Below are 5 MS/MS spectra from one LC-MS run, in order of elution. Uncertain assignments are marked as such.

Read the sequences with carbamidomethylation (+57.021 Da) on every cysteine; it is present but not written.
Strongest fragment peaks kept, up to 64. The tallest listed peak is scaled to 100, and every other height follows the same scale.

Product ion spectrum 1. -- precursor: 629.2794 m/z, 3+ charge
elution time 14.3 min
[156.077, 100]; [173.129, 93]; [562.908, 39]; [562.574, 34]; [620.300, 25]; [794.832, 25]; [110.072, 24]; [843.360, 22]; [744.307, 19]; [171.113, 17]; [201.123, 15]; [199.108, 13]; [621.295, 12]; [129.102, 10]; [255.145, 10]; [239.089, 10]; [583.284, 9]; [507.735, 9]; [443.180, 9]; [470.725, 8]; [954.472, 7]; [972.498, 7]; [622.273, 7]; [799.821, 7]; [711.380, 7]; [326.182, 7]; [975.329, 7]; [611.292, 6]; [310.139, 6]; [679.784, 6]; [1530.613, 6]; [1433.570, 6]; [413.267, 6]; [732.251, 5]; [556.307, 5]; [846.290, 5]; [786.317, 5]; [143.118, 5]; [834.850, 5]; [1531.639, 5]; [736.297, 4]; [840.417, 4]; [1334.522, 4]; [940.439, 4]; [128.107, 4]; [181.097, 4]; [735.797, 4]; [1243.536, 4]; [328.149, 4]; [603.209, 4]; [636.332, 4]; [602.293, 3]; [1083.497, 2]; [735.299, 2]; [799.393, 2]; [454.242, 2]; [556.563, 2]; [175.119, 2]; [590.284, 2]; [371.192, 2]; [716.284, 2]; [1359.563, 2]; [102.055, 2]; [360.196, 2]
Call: SLPTEDCENEKEQAVH
Reliability: almost certain, 99%
Matched peaks:
[156.077, 100] (y1); [173.129, 93] (a2); [562.908, 39] (y14³⁺ isotope); [562.574, 34] (y14³⁺); [620.300, 25] (?); [794.832, 25] (y13²⁺); [110.072, 24] (imm(H)); [843.360, 22] (y14²⁺); [744.307, 19] (y12²⁺); [171.113, 17] (internal-AV); [201.123, 15] (b2); [199.108, 13] (internal-PT); [621.295, 12] (?); [129.102, 10] (?); [255.145, 10] (y2); [239.089, 10] (?); [583.284, 9] (y5); [507.735, 9] (?); [443.180, 9] (internal-PTED); [470.725, 8] (?); [954.472, 7] (y8); [972.498, 7] (?); [622.273, 7] (y10²⁺); [799.821, 7] (?); [711.380, 7] (y6); [326.182, 7] (y3); [975.329, 7] (?); [611.292, 6] (?); [310.139, 6] (internal-PTE-H2O); [679.784, 6] (y11²⁺); [1530.613, 6] (?); [1433.570, 6] (?); [413.267, 6] (?); [732.251, 5] (internal-PTEDCE); [556.307, 5] (?); [846.290, 5] (?); [786.317, 5] (y13-NH3²⁺); [143.118, 5] (internal-AV-CO); [834.850, 5] (y14-NH3²⁺); [1531.639, 5] (?); [736.297, 4] (y12-NH3²⁺ isotope); [840.417, 4] (y7); [1334.522, 4] (?); [940.439, 4] (?); [128.107, 4] (?); [181.097, 4] (internal-PT-H2O); [735.797, 4] (y12-NH3²⁺); [1243.536, 4] (y10); [328.149, 4] (internal-PTE); [603.209, 4] (internal-PTEDC); [636.332, 4] (?); [602.293, 3] (?); [1083.497, 2] (y9); [735.299, 2] (y12-H2O²⁺); [799.393, 2] (?); [454.242, 2] (y4); [556.563, 2] (?); [175.119, 2] (?); [590.284, 2] (?); [371.192, 2] (?); [716.284, 2] (?); [1359.563, 2] (?); [102.055, 2] (imm(E)); [360.196, 2] (?)

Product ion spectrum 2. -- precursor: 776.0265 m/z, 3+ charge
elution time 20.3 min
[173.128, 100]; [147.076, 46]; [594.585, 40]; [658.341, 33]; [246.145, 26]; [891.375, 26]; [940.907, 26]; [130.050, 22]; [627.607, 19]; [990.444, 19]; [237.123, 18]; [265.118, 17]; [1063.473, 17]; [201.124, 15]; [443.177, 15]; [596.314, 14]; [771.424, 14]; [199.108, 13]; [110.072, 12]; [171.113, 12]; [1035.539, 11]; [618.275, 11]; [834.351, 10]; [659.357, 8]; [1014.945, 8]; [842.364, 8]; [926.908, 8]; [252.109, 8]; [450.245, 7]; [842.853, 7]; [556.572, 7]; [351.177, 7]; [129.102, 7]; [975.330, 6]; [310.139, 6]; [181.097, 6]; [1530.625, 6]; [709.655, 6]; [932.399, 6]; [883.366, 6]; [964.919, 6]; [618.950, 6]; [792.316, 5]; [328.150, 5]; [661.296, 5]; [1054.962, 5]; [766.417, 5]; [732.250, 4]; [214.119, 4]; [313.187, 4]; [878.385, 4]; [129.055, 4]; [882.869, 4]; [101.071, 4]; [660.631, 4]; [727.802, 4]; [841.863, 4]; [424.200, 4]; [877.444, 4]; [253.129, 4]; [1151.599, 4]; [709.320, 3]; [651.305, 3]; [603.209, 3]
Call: SLPTEDCENEKEQAVHNVVQ
Reliability: highly likely, 90%
Matched peaks:
[173.128, 100] (a2); [147.076, 46] (y1); [594.585, 40] (?); [658.341, 33] (?); [246.145, 26] (y2); [891.375, 26] (y15-NH3²⁺); [940.907, 26] (?); [130.050, 22] (y1-NH3); [627.607, 19] (?); [990.444, 19] (?); [237.123, 18] (?); [265.118, 17] (?); [1063.473, 17] (y18²⁺); [201.124, 15] (b2); [443.177, 15] (internal-PTED); [596.314, 14] (y5); [771.424, 14] (?); [199.108, 13] (internal-PT); [110.072, 12] (imm(H)); [171.113, 12] (internal-AV); [1035.539, 11] (?); [618.275, 11] (?); [834.351, 10] (?); [659.357, 8] (?); [1014.945, 8] (y17²⁺); [842.364, 8] (?); [926.908, 8] (?); [252.109, 8] (internal-HN); [450.245, 7] (internal-VHNV); [842.853, 7] (?); [556.572, 7] (?); [351.177, 7] (internal-VHN); [129.102, 7] (?); [975.330, 6] (?); [310.139, 6] (internal-PTE-H2O); [181.097, 6] (internal-PT-H2O); [1530.625, 6] (?); [709.655, 6] (y18³⁺ isotope); [932.399, 6] (?); [883.366, 6] (?); [964.919, 6] (?); [618.950, 6] (?); [792.316, 5] (?); [328.150, 5] (internal-PTE); [661.296, 5] (?); [1054.962, 5] (y18-NH3²⁺); [766.417, 5] (y7); [732.250, 4] (internal-PTEDCE); [214.119, 4] (internal-NV); [313.187, 4] (internal-NVV); [878.385, 4] (?); [129.055, 4] (?); [882.869, 4] (?); [101.071, 4] (imm(Q)); [660.631, 4] (?); [727.802, 4] (?); [841.863, 4] (?); [424.200, 4] (?); [877.444, 4] (y8-NH3); [253.129, 4] (?); [1151.599, 4] (y10); [709.320, 3] (y18³⁺); [651.305, 3] (?); [603.209, 3] (internal-PTEDC)

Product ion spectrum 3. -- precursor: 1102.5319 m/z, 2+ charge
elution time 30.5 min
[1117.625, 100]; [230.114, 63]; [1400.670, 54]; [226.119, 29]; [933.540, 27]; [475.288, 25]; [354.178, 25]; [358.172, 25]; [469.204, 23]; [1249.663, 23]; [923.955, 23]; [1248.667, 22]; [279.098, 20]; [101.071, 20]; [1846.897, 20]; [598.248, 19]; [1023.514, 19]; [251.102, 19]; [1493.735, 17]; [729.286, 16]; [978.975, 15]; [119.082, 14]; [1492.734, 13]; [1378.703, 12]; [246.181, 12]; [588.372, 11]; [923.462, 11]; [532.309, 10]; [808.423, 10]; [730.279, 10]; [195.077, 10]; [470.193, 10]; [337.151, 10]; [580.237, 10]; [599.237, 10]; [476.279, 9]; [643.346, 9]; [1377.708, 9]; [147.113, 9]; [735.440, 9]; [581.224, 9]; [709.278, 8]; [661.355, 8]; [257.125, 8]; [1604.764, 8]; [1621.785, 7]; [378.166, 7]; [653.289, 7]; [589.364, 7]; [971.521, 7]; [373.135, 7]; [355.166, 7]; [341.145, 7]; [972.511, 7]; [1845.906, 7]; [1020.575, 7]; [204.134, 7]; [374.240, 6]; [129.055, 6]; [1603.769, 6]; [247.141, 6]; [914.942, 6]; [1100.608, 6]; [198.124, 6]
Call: TQQPQQ[+0.9840]DEMPSPTFLTQVK
Reliability: highly likely, 95%
Matched peaks:
[1117.625, 100] (y10); [230.114, 63] (b2); [1400.670, 54] (?); [226.119, 29] (internal-QP); [933.540, 27] (y8); [475.288, 25] (y4); [354.178, 25] (internal-QQP); [358.172, 25] (b3); [469.204, 23] (?); [1249.663, 23] (y11 isotope); [923.955, 23] (y16²⁺); [1248.667, 22] (y11); [279.098, 20] (?); [101.071, 20] (imm(Q)); [1846.897, 20] (y16); [598.248, 19] (?); [1023.514, 19] (?); [251.102, 19] (?); [1493.735, 17] (y13 isotope); [729.286, 16] (?); [978.975, 15] (y17-H2O²⁺); [119.082, 14] (?); [1492.734, 13] (y13); [1378.703, 12] (y12 isotope); [246.181, 12] (y2); [588.372, 11] (y5); [923.462, 11] (?); [532.309, 10] (?); [808.423, 10] (?); [730.279, 10] (?); [195.077, 10] (?); [470.193, 10] (?); [337.151, 10] (?); [580.237, 10] (?); [599.237, 10] (?); [476.279, 9] (?); [643.346, 9] (internal-PSPTFL); [1377.708, 9] (y12); [147.113, 9] (y1); [735.440, 9] (y6); [581.224, 9] (?); [709.278, 8] (?); [661.355, 8] (?); [257.125, 8] (internal-QQ); [1604.764, 8] (y14-NH3); [1621.785, 7] (y14); [378.166, 7] (?); [653.289, 7] (?); [589.364, 7] (?); [971.521, 7] (?); [373.135, 7] (internal-QQ[+0.9840]D); [355.166, 7] (?); [341.145, 7] (b3-NH3); [972.511, 7] (?); [1845.906, 7] (?); [1020.575, 7] (y9); [204.134, 7] (?); [374.240, 6] (y3); [129.055, 6] (?); [1603.769, 6] (y14-H2O); [247.141, 6] (?); [914.942, 6] (y16-H2O²⁺); [1100.608, 6] (y10-NH3); [198.124, 6] (internal-QP-CO)

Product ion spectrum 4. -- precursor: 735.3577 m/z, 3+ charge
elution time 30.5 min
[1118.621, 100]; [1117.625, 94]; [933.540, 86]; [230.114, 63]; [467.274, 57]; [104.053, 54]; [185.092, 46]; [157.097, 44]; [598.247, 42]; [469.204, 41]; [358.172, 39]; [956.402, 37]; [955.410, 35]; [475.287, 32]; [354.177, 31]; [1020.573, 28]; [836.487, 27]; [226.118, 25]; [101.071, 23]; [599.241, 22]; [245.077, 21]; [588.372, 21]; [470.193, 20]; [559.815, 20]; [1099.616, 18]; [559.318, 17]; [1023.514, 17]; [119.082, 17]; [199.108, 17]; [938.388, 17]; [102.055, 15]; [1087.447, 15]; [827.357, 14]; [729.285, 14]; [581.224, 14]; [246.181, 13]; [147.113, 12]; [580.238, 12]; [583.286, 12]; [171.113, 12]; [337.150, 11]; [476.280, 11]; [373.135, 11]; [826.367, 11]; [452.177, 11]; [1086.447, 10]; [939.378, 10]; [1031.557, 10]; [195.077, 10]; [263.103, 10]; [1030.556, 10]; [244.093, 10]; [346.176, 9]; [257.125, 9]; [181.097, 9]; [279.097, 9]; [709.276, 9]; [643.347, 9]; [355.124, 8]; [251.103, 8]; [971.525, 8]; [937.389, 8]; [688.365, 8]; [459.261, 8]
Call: TQQPQQ[+0.9840]DEMPSPTFLTQVK
Reliability: more likely than not, 70%
Close rivals: TQQPQ[+0.9840]QDEMPSPTFLTQVK [less likely, 20%]; TQQPQQDEMPSPTFLTQVK picked at isotope +1 [less likely, 10%]
Matched peaks under the best match:
[1118.621, 100] (y10 isotope); [1117.625, 94] (y10); [933.540, 86] (y8); [230.114, 63] (b2); [467.274, 57] (y8²⁺); [104.053, 54] (imm(M)); [185.092, 46] (internal-PS); [157.097, 44] (internal-PS-CO); [598.247, 42] (?); [469.204, 41] (?); [358.172, 39] (b3); [956.402, 37] (b8); [955.410, 35] (?); [475.287, 32] (y4); [354.177, 31] (internal-QQP); [1020.573, 28] (y9); [836.487, 27] (y7); [226.118, 25] (internal-QP); [101.071, 23] (imm(Q)); [599.241, 22] (?); [245.077, 21] (internal-Q[+0.9840]D); [588.372, 21] (y5); [470.193, 20] (?); [559.815, 20] (y10²⁺ isotope); [1099.616, 18] (y10-H2O); [559.318, 17] (y10²⁺); [1023.514, 17] (?); [119.082, 17] (?); [199.108, 17] (internal-PT); [938.388, 17] (b8-H2O); [102.055, 15] (imm(E)); [1087.447, 15] (?); [827.357, 14] (b7); [729.285, 14] (?); [581.224, 14] (?); [246.181, 13] (y2); [147.113, 12] (y1); [580.238, 12] (?); [583.286, 12] (b5); [171.113, 12] (internal-PT-CO); [337.150, 11] (?); [476.280, 11] (?); [373.135, 11] (internal-QQ[+0.9840]D); [826.367, 11] (?); [452.177, 11] (?); [1086.447, 10] (?); [939.378, 10] (b8-NH3); [1031.557, 10] (?); [195.077, 10] (?); [263.103, 10] (?); [1030.556, 10] (?); [244.093, 10] (?); [346.176, 9] (internal-PTF); [257.125, 9] (internal-QQ); [181.097, 9] (internal-PT-H2O); [279.097, 9] (?); [709.276, 9] (?); [643.347, 9] (internal-PSPTFL); [355.124, 8] (?); [251.103, 8] (?); [971.525, 8] (?); [937.389, 8] (?); [688.365, 8] (internal-PTFLTQ); [459.261, 8] (internal-PTFL)

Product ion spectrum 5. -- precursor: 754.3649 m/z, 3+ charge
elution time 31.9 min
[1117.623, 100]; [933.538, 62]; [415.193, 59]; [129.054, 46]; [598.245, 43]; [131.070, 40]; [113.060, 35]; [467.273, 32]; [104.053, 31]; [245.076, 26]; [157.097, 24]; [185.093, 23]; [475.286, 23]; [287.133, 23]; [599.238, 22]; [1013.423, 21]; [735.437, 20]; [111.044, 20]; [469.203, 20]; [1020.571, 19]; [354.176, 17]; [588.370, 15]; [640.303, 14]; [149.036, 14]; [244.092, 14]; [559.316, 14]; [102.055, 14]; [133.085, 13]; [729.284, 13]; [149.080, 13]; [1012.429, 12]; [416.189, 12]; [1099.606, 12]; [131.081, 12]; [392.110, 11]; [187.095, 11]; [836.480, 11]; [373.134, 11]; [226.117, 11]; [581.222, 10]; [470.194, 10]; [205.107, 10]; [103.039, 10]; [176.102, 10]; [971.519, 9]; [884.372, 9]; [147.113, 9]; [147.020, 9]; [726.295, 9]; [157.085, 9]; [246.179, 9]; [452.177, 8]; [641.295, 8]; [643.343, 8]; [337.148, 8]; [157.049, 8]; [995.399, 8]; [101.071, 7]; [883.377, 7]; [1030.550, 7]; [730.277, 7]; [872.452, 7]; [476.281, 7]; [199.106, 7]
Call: GTQQPQQ[+0.9840]DEMPSPTFLTQVK
Reliability: about even, 60%
Close rivals: GTQQPQ[+0.9840]QDEMPSPTFLTQVK [less likely, 30%]; GTQQPQQDEMPSPTFLTQVK picked at isotope +1 [less likely, 5%]
Matched peaks under the best match:
[1117.623, 100] (y10); [933.538, 62] (y8); [415.193, 59] (b4); [129.054, 46] (?); [598.245, 43] (?); [131.070, 40] (?); [113.060, 35] (?); [467.273, 32] (y8²⁺); [104.053, 31] (imm(M)); [245.076, 26] (internal-Q[+0.9840]D); [157.097, 24] (internal-PS-CO); [185.093, 23] (internal-PS); [475.286, 23] (y4); [287.133, 23] (b3); [599.238, 22] (?); [1013.423, 21] (b9); [735.437, 20] (y6); [111.044, 20] (?); [469.203, 20] (?); [1020.571, 19] (y9); [354.176, 17] (internal-QQP); [588.370, 15] (y5); [640.303, 14] (b6); [149.036, 14] (?); [244.092, 14] (?); [559.316, 14] (y10²⁺); [102.055, 14] (imm(E)); [133.085, 13] (?); [729.284, 13] (?); [149.080, 13] (?); [1012.429, 12] (?); [416.189, 12] (?); [1099.606, 12] (y10-H2O); [131.081, 12] (a2); [392.110, 11] (?); [187.095, 11] (?); [836.480, 11] (y7); [373.134, 11] (internal-QQ[+0.9840]D); [226.117, 11] (internal-QP); [581.222, 10] (?); [470.194, 10] (?); [205.107, 10] (?); [103.039, 10] (?); [176.102, 10] (?); [971.519, 9] (?); [884.372, 9] (b8); [147.113, 9] (y1); [147.020, 9] (?); [726.295, 9] (?); [157.085, 9] (?); [246.179, 9] (y2); [452.177, 8] (?); [641.295, 8] (?); [643.343, 8] (internal-PSPTFL); [337.148, 8] (?); [157.049, 8] (?); [995.399, 8] (b9-H2O); [101.071, 7] (imm(Q)); [883.377, 7] (?); [1030.550, 7] (?); [730.277, 7] (?); [872.452, 7] (?); [476.281, 7] (?); [199.106, 7] (internal-PT)

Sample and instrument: Sample from Homo sapiens. The sample: material: high density lipoprotein (HDL) particles; clinical group: healthy control; fraction: SCX salt step 10 mM; method: 2D SCX/RP LC-MS/MS, Q Exactive. Precursors were fragmented using HCD.